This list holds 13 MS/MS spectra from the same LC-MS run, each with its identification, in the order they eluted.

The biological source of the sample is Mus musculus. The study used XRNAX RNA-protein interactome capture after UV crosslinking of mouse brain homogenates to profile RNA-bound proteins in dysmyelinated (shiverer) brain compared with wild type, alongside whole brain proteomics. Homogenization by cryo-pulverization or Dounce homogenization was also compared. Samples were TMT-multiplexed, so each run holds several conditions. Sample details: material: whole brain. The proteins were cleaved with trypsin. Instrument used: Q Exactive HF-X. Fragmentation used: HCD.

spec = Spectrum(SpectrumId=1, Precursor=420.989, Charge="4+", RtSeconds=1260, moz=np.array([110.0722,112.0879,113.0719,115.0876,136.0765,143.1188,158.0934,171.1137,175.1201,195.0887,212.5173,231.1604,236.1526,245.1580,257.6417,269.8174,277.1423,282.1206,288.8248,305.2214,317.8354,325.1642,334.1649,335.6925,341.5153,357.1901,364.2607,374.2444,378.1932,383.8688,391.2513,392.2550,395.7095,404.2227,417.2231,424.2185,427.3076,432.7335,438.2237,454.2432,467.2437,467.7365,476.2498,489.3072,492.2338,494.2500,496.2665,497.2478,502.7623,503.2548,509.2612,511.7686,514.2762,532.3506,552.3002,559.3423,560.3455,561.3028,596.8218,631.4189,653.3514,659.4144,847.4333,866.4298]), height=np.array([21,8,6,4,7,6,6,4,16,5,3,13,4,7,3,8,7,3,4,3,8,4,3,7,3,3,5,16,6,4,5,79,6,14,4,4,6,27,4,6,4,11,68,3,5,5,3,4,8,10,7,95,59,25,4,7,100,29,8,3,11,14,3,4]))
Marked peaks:
ion	m/z
b3	560.35
y11^2	511.77
y10^2	476.25
y6	514.28
y12^2	561.30
y9^2	432.73
imm(H)	110.07
y1	175.12
y8^2	404.22
b4	659.41
y10-NH3^2	467.74
y7-NH3	653.35
y11-NH3^2	503.25
y11-H2O^2	502.76
y13^2	596.82
y8^3	269.82
y10^3	317.84
imm(R-NH3)	112.09
y7^2	335.69
y8-NH3^2	395.71
int. AV-CO	143.12
y1-NH3	158.09
int. GH	195.09
y9-NH3^2	424.22
y9^3	288.82
y5	417.22
y12-H2O^2	552.30
int. SGHR	438.22
int. AV	171.11
y10-H2O^2	467.24
y6-NH3	497.25
b2	489.31
y6^2	257.64
y11^3	341.52
y9-NH3	847.43
int. SGH	282.12
Peptide: (+304.21)-SPAVASGHRPGAGGR
Estimated probability: 0.99
Other candidates: none in contention
Modified residues: a TMTpro tag on the N-terminus
Molecular formula: C64[13C]7H118N24[15N]2O21
Matched intensity: 70%
Bond coverage: 10 of 14
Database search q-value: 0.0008

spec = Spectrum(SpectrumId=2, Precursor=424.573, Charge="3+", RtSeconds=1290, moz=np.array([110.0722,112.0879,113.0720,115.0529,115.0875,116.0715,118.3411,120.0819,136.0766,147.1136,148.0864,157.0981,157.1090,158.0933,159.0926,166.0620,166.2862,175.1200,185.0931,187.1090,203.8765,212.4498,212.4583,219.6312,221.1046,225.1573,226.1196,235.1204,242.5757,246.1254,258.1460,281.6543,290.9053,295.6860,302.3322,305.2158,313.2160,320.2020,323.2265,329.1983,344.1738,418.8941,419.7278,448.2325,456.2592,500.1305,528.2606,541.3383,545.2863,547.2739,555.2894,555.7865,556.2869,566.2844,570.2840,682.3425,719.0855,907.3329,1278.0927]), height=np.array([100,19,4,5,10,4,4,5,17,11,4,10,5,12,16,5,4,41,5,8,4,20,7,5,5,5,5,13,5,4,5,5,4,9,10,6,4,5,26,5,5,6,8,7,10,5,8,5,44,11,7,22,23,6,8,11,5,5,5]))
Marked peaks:
ion	m/z
imm(H)	110.07
y4	545.29
y1	175.12
imm(R-NH3)	112.09
imm(W)	159.09
int. HP	235.12
y1-NH3	158.09
y5	682.34
int. PS-CO	157.10
b5^2	456.26
b2^2	295.69
y6^2	419.73
y4-NH3	528.26
y3	448.23
precursor-NH3^3	418.89
whole tag	305.22
y2-NH3	344.17
int. PS	185.09
y1-H2O	157.11
Peptide: (+304.21)-ERHPSWR
Estimated probability: 0.99
Other candidates: none in contention
Modified residues: a TMTpro tag on the N-terminus
Molecular formula: C50[13C]7H87N17[15N]2O14
Matched intensity: 52%
Bond coverage: 6 of 6
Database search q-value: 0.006

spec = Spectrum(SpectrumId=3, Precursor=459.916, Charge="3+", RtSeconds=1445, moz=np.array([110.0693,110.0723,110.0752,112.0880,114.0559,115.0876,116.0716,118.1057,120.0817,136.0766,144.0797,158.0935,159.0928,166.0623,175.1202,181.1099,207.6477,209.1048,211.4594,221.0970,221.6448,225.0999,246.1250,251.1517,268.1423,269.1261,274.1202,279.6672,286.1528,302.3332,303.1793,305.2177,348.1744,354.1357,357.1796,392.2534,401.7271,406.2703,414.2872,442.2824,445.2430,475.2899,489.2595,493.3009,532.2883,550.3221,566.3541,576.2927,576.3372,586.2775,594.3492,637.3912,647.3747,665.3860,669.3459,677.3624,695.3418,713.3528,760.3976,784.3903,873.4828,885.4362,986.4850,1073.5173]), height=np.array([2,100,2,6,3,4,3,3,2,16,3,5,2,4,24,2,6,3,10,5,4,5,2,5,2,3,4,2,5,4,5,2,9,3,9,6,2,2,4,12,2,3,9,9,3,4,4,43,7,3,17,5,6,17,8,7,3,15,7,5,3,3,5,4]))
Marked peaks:
ion	m/z
imm(H)	110.07
y4	576.29
y1	175.12
b4	665.39
b3	594.35
y5	713.35
y3	489.26
b2	493.30
y5^2	357.18
y5-H2O^2	348.17
b3-H2O	576.34
b1	392.25
imm(R-NH3)	112.09
b4-H2O	647.37
y2	303.18
int. HS	225.10
y2-NH3	286.15
y6	784.39
y8	986.49
y1-NH3	158.09
a4	637.39
a3	566.35
int. SW	274.12
int. AH	209.10
b2-H2O	475.29
y7	885.44
y5-H2O	695.34
whole tag	305.22
b5^2	401.73
int. SW-CO	246.13
b6^2	445.24
imm(W)	159.09
int. AH-CO	181.11
Peptide: (+304.21)-STTAHSWQR
Estimated probability: 0.99
Other candidates: none in contention
Modified residues: a TMTpro tag on the N-terminus
Molecular formula: C53[13C]7H93N17[15N]2O18
Matched intensity: 71%
Bond coverage: 8 of 8
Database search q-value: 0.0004

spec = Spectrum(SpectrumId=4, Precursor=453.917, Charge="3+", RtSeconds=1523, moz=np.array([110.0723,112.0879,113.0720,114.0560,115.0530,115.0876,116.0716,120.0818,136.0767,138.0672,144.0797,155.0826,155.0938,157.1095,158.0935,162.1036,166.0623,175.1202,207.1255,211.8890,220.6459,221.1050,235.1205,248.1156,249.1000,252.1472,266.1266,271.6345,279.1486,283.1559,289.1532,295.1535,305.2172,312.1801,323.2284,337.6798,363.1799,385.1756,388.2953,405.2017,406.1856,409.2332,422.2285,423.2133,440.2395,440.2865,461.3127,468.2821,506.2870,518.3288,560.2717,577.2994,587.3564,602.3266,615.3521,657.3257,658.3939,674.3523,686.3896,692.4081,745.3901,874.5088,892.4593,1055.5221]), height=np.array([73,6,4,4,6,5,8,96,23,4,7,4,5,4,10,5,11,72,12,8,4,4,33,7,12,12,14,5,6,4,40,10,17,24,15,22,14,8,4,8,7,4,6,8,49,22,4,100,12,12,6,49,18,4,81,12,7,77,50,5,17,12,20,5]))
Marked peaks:
ion	m/z
b1	468.28
imm(F)	120.08
b2	615.35
y1	175.12
imm(Y)	136.08
a1	440.29
y7	892.46
a2	587.36
whole tag	305.22
y6	745.39
y1-NH3	158.09
imm(R-NH3)	112.09
y1-H2O	157.11
Peptide: (+304.21)-YFLDNLDR
Estimated probability: 0.85
Other candidates: none in contention
Modified residues: a TMTpro tag on the N-terminus
Molecular formula: C56[13C]7H95N13[15N]2O18
Matched intensity: 40%
Bond coverage: 3 of 7
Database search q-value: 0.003

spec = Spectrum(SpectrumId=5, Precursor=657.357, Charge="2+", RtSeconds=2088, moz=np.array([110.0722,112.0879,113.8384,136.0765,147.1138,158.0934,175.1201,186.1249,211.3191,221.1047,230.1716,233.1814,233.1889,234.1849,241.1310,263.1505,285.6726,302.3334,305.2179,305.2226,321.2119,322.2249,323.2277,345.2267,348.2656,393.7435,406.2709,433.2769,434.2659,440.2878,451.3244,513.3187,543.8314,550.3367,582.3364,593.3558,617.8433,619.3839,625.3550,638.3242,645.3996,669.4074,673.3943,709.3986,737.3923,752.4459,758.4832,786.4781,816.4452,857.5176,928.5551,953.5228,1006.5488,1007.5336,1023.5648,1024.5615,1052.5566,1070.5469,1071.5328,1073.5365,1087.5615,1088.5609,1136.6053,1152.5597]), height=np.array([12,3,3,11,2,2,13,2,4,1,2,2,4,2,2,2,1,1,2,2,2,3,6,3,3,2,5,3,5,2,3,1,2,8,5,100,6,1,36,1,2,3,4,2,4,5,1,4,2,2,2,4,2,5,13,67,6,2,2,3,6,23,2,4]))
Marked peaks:
ion	m/z
y1	175.12
b4	737.39
imm(R-NH3)	112.09
y7-CH4SO	669.41
y1-NH3	158.09
y8-CH4SO	816.45
b3	638.32
Peptide: (+304.21)-EM(+15.99)GVIAAM(+15.99)R
Estimated probability: 0.90
Other candidates: none in contention
Modified residues: a TMTpro tag on the N-terminus, oxidation on M2 and oxidation on M8
Molecular formula: C48[13C]7H97N13[15N]2O17S2
Matched intensity: 6%
Bond coverage: 3 of 8
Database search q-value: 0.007

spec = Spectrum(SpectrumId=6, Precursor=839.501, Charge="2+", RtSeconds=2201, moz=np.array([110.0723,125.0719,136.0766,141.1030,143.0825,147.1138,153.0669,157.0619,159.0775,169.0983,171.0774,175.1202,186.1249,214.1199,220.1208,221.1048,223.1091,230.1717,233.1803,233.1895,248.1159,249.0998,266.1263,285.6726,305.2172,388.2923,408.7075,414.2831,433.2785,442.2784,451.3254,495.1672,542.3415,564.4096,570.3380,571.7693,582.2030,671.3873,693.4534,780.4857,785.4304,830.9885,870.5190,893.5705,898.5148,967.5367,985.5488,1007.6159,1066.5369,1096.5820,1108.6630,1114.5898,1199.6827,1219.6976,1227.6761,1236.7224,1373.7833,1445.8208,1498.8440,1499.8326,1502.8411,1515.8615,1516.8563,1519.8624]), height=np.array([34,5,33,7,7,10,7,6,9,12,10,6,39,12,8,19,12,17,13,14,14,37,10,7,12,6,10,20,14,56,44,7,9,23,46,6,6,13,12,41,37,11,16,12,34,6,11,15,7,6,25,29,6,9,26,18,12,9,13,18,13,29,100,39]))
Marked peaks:
ion	m/z
b1	442.28
b2	570.34
y1	451.33
y4	780.49
b4	785.43
imm(H)	110.07
b5	898.51
b7	1114.59
b8	1227.68
y7	1108.66
y2	564.41
a1	414.28
y8	1236.72
a5	870.52
y6	1007.62
b3	671.39
y3	693.45
whole tag	305.22
y5	893.57
precursor-NH3^2	830.99
b6	985.55
y8-NH3	1219.70
a2	542.34
b7-H2O	1096.58
b6-H2O	967.54
a8	1199.68
Peptide: (+304.21)-HQTNISELK(+304.21)
Estimated probability: 0.99
Other candidates: none in contention
Modified residues: a TMTpro tag on the N-terminus and a TMTpro tag on K9
Molecular formula: C61[13C]14H126N16[15N]4O22
Matched intensity: 49%
Bond coverage: 8 of 8
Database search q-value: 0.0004

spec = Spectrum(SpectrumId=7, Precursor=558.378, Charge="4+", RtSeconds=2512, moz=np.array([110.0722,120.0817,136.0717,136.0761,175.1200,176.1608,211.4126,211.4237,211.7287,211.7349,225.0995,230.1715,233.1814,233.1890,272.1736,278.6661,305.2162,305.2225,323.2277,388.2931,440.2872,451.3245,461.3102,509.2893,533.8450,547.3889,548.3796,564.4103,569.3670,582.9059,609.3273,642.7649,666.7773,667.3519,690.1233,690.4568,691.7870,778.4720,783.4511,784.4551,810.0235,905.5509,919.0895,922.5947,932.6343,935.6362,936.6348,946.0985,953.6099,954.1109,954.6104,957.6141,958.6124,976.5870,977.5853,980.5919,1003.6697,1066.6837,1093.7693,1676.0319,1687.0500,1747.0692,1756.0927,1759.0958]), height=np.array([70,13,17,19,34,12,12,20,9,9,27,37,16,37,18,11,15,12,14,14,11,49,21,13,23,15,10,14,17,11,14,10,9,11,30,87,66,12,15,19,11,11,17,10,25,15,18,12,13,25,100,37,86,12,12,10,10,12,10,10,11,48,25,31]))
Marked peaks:
ion	m/z
y1	451.32
b4^2	533.85
b5^2	569.37
y4^2	547.39
whole tag	305.22
y2	564.41
b4	1066.68
y5^2	582.91
y4	1093.77
Peptide: (+304.21)-TK(+304.21)VEAPK(+304.21)LK(+304.21)
Estimated probability: 0.90
Other candidates: none in contention
Modified residues: a TMTpro tag on the N-terminus, a TMTpro tag on K2, a TMTpro tag on K7 and a TMTpro tag on K9
Molecular formula: C78[13C]28H184N16[15N]8O25
Matched intensity: 12%
Bond coverage: 4 of 8
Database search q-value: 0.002

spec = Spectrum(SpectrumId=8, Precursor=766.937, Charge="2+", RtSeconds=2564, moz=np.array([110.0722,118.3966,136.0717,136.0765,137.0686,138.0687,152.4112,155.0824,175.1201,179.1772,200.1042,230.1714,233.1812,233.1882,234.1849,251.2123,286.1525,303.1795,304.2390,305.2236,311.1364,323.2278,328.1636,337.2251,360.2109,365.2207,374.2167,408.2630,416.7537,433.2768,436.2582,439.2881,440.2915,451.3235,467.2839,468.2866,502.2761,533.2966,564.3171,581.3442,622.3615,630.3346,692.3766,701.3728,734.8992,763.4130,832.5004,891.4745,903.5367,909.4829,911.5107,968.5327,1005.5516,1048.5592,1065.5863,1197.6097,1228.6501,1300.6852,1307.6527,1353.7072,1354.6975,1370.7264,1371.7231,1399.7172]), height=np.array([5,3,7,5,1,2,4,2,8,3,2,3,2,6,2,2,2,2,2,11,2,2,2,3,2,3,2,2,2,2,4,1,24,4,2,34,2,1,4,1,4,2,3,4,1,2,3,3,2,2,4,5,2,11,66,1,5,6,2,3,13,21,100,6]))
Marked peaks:
ion	m/z
y10	1065.59
y10-NH3	1048.56
y1	175.12
imm(Y)	136.08
y9	968.53
b3	622.36
y8	911.51
y6	701.37
int. PGPLA	436.26
int. PGPLAQ	564.32
int. PGPL	365.22
b5	832.50
b6	903.54
int. AQ	200.10
y4	502.28
y5	630.33
int. PG	155.08
y3	374.22
y2	303.18
int. AQQ	328.16
y2-NH3	286.15
y10^2	533.30
Peptide: (+304.21)-YPGPLAQQAQR
Estimated probability: 0.99
Other candidates: none in contention
Modified residues: a TMTpro tag on the N-terminus
Molecular formula: C62[13C]7H110N18[15N]2O19
Matched intensity: 31%
Bond coverage: 9 of 10
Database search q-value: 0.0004

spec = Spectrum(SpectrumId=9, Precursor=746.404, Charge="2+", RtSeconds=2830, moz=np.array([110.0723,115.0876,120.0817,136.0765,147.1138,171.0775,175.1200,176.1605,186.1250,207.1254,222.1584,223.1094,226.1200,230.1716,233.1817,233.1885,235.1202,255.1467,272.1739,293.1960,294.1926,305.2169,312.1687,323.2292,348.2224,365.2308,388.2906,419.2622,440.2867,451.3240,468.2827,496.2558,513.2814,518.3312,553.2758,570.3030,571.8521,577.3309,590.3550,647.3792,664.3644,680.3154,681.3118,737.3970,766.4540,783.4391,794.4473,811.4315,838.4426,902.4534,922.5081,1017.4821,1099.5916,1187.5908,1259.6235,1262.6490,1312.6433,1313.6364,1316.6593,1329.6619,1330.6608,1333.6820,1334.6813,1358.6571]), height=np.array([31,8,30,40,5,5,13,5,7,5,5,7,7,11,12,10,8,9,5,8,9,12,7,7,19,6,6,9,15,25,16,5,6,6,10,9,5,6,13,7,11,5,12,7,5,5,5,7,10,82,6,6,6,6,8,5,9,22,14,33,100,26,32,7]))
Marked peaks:
ion	m/z
y9	902.45
imm(F)	120.08
y1	175.12
b3	590.36
whole tag	305.22
y6-NH3	553.28
y2-NH3	255.15
y6	570.30
precursor-H2O^2	737.40
b4	647.38
y3-NH3	312.17
b6	922.51
y10	1017.48
y5	513.28
b5	794.45
y2	272.17
y5-NH3	496.26
Peptide: (+304.21)-GLDGFQGPSGPR
Estimated probability: 0.99
Other candidates: none in contention
Modified residues: a TMTpro tag on the N-terminus
Molecular formula: C59[13C]7H103N17[15N]2O20
Matched intensity: 27%
Bond coverage: 8 of 11
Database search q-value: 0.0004

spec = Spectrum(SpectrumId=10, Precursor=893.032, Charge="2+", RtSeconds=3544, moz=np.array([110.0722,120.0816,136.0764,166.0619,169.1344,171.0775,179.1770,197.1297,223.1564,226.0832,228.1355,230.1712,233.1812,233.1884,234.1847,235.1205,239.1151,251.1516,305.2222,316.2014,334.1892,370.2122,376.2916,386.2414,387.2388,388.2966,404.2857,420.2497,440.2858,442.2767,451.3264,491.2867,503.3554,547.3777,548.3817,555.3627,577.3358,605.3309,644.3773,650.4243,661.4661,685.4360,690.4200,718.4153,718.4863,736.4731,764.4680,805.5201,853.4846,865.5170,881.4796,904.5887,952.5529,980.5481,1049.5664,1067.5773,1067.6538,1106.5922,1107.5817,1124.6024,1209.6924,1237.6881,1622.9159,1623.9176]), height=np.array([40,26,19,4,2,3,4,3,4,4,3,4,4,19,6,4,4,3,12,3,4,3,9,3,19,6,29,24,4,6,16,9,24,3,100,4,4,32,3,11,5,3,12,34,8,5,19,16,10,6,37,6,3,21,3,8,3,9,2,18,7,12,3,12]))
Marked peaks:
ion	m/z
y2	548.38
b5	881.48
b4	718.42
b3	605.33
b1	420.25
b6	980.55
imm(Y)	136.08
b8	1124.60
y5	805.52
y1	451.33
a4	690.42
b9	1237.69
a5	853.48
b8-H2O	1106.59
b2	491.29
y4	718.49
b7	1067.58
a9	1209.69
y6	904.59
y3	661.47
a3	577.34
b7-H2O	1049.57
y7	1067.65
a6	952.55
int. NL	228.14
b8-NH3	1107.58
Peptide: (+304.21)-DANLYVSGLPK(+304.21)
Estimated probability: 0.99
Other candidates: none in contention
Modified residues: a TMTpro tag on the N-terminus and a TMTpro tag on K11
Molecular formula: C69[13C]14H135N15[15N]4O23
Matched intensity: 57%
Bond coverage: 10 of 10
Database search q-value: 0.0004

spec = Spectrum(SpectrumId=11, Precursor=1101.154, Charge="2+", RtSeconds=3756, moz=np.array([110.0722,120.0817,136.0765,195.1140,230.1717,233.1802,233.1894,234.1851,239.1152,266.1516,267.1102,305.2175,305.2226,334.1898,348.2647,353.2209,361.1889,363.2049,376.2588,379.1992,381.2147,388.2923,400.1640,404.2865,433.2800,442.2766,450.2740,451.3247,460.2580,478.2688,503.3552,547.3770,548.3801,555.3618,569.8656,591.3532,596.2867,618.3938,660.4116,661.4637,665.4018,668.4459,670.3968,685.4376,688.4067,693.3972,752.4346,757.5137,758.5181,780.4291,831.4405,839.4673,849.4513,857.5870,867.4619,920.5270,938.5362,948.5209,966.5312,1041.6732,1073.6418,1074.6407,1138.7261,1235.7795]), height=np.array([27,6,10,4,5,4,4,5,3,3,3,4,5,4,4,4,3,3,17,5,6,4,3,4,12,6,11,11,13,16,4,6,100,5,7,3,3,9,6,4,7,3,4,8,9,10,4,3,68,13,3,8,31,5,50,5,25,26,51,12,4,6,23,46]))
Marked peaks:
ion	m/z
y2	548.38
y4	758.52
b7	966.53
b6	867.46
y9	1235.78
b6-H2O	849.45
b7-H2O	948.52
a7	938.54
y8	1138.73
b1	376.26
int. PPPSV	478.27
b5	780.43
y7	1041.67
b2	433.28
y1	451.32
b4	693.40
imm(Y)	136.08
y9^2	618.39
a6	839.47
a4	665.40
y8^2	569.87
int. SVPP	381.21
y5	857.59
int. PPPS	379.20
int. PP	195.11
a5	752.43
whole tag	305.22
y3	661.46
int. PPSVPL	591.35
Peptide: (+304.21)-AGPYSSVPPPSVPLPK(+304.21)
Estimated probability: 0.99
Other candidates: none in contention
Modified residues: a TMTpro tag on the N-terminus and a TMTpro tag on K16
Molecular formula: C91[13C]14H167N19[15N]4O27
Matched intensity: 75%
Bond coverage: 13 of 15
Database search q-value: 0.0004

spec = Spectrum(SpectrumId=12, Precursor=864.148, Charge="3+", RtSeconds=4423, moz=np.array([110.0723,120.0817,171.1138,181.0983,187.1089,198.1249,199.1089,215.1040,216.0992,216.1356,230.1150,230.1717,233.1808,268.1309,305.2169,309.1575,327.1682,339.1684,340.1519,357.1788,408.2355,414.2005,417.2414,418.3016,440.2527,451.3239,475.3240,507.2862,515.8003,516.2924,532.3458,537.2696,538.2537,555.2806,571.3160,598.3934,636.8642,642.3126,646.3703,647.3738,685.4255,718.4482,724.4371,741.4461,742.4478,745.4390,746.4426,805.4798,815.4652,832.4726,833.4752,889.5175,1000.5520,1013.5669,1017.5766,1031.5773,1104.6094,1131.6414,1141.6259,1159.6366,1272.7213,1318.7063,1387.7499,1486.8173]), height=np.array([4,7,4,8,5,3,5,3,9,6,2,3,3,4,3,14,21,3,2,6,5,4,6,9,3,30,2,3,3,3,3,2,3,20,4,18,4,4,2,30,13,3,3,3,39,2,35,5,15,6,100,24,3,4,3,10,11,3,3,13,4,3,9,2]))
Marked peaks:
ion	m/z
b6	833.48
y4	742.45
b5	746.44
b4	647.37
y1	451.32
y5	889.52
int. PTQ	327.17
int. PTQID	555.28
y2	598.39
b6-H2O	815.47
int. PTQ-H2O	309.16
y3	685.43
b9	1159.64
y7	1104.61
b8	1031.58
b1	418.30
int. SQ	216.10
b11	1387.75
int. PT-H2O	181.10
imm(F)	120.08
int. QID	357.18
int. PT	199.11
a6	805.48
int. VS	187.11
int. PT-CO	171.11
b8-H2O	1013.57
int. SPTQ	414.20
b10	1272.72
y6	1017.58
int. DV	215.10
y4-H2O	724.44
y6-NH3	1000.55
a5	718.45
y9	1318.71
whole tag	305.22
a9	1131.64
int. PTQI	440.25
b9-H2O	1141.63
b3	532.35
b2	475.32
int. TQ	230.12
b12	1486.82
Peptide: (+304.21)-LGGDVSPTQIDVSQFGSFK(+304.21)
Estimated probability: 0.99
Other candidates: none in contention
Modified residues: a TMTpro tag on the N-terminus and a TMTpro tag on K19
Molecular formula: C104[13C]14H186N24[15N]4O36
Matched intensity: 87%
Bond coverage: 17 of 18
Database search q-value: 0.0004

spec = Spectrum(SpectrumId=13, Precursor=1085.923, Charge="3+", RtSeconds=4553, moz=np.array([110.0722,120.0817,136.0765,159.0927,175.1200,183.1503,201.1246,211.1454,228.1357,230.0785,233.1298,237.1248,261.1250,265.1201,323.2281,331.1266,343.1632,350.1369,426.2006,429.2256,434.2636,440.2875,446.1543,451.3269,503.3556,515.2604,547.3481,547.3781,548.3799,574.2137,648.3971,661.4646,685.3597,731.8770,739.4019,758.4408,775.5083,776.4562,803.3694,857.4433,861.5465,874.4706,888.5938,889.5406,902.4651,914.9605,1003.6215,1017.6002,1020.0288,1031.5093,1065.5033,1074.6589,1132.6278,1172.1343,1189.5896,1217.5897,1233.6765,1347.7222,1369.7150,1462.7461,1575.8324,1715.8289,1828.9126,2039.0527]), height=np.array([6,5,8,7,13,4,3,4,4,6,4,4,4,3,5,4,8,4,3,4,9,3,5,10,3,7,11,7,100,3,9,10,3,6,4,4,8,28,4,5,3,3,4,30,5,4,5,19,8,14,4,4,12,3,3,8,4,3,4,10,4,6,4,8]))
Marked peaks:
ion	m/z
y2	548.38
b5	889.54
b4	776.46
b6	1017.60
b7	1132.63
b2	547.35
y1	451.33
b10	1462.75
y3	661.46
b1	434.26
b3	648.40
y4	775.51
int. NDI	343.16
imm(Y)	136.08
int. ND	230.08
y6	1003.62
int. DTND	446.15
int. LP-CO	183.15
y5	888.59
b8	1233.68
int. TY-CO	237.12
y7	1074.66
int. IN	228.14
b11	1575.83
int. DTN	331.13
int. YAD	350.14
int. LP	211.15
b4-H2O	758.44
int. TY	265.12
b9	1347.72
a5	861.55
Peptide: (+304.21)-EITQIQDTNDINDITYADLNLPK(+304.21)
Estimated probability: 0.99
Other candidates: none in contention
Modified residues: a TMTpro tag on the N-terminus and a TMTpro tag on K23
Molecular formula: C130[13C]14H233N31[15N]4O49
Matched intensity: 66%
Bond coverage: 18 of 22
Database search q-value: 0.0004